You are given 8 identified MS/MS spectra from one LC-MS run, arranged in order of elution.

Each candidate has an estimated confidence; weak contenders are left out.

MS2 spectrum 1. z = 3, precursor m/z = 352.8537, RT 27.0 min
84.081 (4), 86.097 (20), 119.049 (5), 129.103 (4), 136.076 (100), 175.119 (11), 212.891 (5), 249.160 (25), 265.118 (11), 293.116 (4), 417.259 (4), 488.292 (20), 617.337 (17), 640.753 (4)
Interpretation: YLYEAGGKR
Est. probability: 0.99
PTMs: none
Mass error: -0.7 ppm
Backbone bonds with an ion: 4 of 8
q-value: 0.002
Residues the ladder does not order: Y1-Y3, G6-K8
Fragment assignments: 84.08 [immonium K-NH3]; 86.10 [immonium L/I]; 136.08 [immonium Y]; 175.12 [y1]; 249.16 [a2]; 265.12 [int(YE-CO)]; 293.12 [int(YE)]; 417.26 [y4]; 488.29 [y5]; 617.34 [y6]

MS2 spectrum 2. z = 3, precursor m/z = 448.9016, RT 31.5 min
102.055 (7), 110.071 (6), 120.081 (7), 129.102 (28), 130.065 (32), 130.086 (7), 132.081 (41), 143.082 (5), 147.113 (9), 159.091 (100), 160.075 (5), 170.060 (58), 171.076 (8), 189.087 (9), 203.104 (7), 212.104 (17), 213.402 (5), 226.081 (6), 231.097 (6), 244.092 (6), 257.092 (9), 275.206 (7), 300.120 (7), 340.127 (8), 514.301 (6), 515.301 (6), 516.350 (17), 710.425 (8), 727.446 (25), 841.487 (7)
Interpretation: WSTENPNLQKK
Est. probability: 0.99
PTMs: none
Mass error: -0.3 ppm
Backbone bonds with an ion: 5 of 10
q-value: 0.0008
Protein: Class 1b ribonucleoside-diphosphate reductase subunit beta (nrdF, A0ACD4B3N1)
Protein positions: 130-140
Residues the ladder does not order: W1-E4, P6-N7, L8-Q9
Fragment assignments: 102.06 [immonium E]; 129.10 [y1-H2O]; 130.09 [y1-NH3]; 147.11 [y1]; 159.09 [immonium W]; 275.21 [y2]; 516.35 [y4]; 710.43 [y6-NH3]; 727.45 [y6]; 841.49 [y7]

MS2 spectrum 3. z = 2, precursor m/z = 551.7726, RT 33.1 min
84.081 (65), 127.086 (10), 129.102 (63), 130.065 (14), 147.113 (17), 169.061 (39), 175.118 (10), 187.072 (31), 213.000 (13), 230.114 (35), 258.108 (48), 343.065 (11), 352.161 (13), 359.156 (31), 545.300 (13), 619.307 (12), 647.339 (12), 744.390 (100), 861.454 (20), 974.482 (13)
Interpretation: (ac)-SGATPGAGDVTK
Est. probability: 0.90
PTMs: acetylation on the N-terminus
Mass error: +0.4 ppm
Backbone bonds with an ion: 5 of 11
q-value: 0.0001
Residues the ladder does not order: S1-G2, G6-T11
Fragment assignments: 84.08 [immonium K-NH3]; 129.10 [y1-H2O]; 147.11 [y1]; 169.06 [b2-H2O]; 187.07 [b2]; 230.11 [a3]; 258.11 [b3]; 359.16 [b4]; 647.34 [y7]; 744.39 [y8]

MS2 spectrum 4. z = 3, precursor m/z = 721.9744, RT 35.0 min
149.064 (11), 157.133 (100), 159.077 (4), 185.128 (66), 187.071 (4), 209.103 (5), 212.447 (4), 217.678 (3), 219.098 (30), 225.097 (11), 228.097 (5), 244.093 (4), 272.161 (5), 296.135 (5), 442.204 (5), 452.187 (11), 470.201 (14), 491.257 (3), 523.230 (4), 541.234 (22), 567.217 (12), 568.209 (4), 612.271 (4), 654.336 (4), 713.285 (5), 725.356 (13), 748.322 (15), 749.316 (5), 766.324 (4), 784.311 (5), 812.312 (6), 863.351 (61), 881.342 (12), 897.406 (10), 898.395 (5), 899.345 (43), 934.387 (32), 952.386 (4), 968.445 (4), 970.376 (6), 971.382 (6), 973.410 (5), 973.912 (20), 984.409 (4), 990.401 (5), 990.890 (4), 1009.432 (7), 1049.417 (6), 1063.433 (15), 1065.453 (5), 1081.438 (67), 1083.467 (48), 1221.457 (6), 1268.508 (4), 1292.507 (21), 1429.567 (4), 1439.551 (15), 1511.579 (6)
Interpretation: LASSASHAGDADPYRTDDDAE
Est. probability: 0.90
PTMs: none
Mass error: +1.2 ppm
Backbone bonds with an ion: 7 of 20
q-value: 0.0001
Protein: 30S ribosome-binding factor RbfA (rbfA, A0ACD4B1Y6)
Protein positions: 121-141
Residues the ladder does not order: L1-A2, S4-A8, G9-D10, P13-D19, A20-E21
Fragment assignments: 157.13 [a2]; 159.08 [int(AS)]; 185.13 [b2]; 187.07 [int(DA)]; 209.10 [int(HA)]; 219.10 [y2]; 225.10 [int(SH)]; 244.09 [int(AGD)]; 272.16 [b3]; 296.14 [int(ASH)]; 725.36 [b8]; 748.32 [int(PYRTDD)]; 897.41 [b10]; 968.45 [b11]; 973.41 [b19++]; 990.40 [y19++]; 1063.43 [y9-H2O]; 1065.45 [b12-H2O]; 1081.44 [y9]; 1083.47 [b12]; 1439.55 [y13]

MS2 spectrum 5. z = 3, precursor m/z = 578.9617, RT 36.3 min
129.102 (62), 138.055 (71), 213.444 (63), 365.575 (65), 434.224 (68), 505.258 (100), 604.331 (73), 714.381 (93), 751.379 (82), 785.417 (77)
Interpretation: VLRSEEAQAM(ox)VASEAK
Est. probability: 0.90
PTMs: oxidation on M10
Mass error: +0.8 ppm
Backbone bonds with an ion: 6 of 15
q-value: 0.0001
Protein: 30S ribosomal protein S6 (rpsF, A0ACD4B662)
Protein positions: 91-106
Residues the ladder does not order: V1-E6, Q8-A9, S13-K16
Fragment assignments: 129.10 [y1-H2O]; 434.22 [y4]; 505.26 [y5]; 604.33 [y6]; 714.38 [b6]; 751.38 [y7]; 785.42 [b7]

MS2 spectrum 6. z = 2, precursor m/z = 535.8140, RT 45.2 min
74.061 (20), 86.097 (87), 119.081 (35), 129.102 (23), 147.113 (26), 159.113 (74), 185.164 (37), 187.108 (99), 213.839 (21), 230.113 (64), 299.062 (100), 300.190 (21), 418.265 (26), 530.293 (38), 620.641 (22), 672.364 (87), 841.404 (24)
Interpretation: SVLVAAPTGAGK
Est. probability: 0.90
PTMs: none
Mass error: +0.3 ppm
Backbone bonds with an ion: 5 of 11
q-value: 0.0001
Residues the ladder does not order: S1-V2, P7-G11
Fragment assignments: 74.06 [immonium T]; 86.10 [immonium L/I]; 129.10 [y1-H2O]; 147.11 [y1]; 159.11 [a2]; 187.11 [b2]; 230.11 [int(TGA)]; 300.19 [b3]; 530.29 [y6]; 672.36 [y8]

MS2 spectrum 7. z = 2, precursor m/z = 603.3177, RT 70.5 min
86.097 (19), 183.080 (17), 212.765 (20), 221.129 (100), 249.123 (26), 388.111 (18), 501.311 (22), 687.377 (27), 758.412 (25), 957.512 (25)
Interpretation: TFAQAADAALAR
Est. probability: 0.90
PTMs: none
Mass error: +0.7 ppm
Backbone bonds with an ion: 4 of 11
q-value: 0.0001
Protein: Pyrroline-5-carboxylate reductase (proC, A0AAJ5VCL2)
Protein positions: 260-271
Residues the ladder does not order: T1-F2, A3-Q4, A6-D7, A8-R12
Fragment assignments: 86.10 [immonium L/I]; 221.13 [a2]; 249.12 [b2]; 501.31 [y5]; 687.38 [y7]; 758.41 [y8]; 957.51 [y10]

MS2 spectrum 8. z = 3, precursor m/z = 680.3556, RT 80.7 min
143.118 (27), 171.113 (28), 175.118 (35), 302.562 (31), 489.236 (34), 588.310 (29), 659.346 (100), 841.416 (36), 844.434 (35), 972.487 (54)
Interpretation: VAEEQANVLIQNAAVQADR
Est. probability: 0.90
PTMs: none
Mass error: +0.3 ppm
Backbone bonds with an ion: 8 of 18
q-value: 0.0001
Residues the ladder does not order: V1-A2, E3-V8, N12-A13, Q16-D18
Fragment assignments: 143.12 [a2]; 171.11 [b2]; 175.12 [y1]; 489.24 [y4]; 588.31 [y5]; 659.35 [y6]; 841.42 [b8]; 844.43 [y8]; 972.49 [y9]

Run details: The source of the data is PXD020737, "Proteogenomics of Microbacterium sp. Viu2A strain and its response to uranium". Sample: Microbacterium sp. The sample was digested using trypsin. MS used: Q Exactive HF.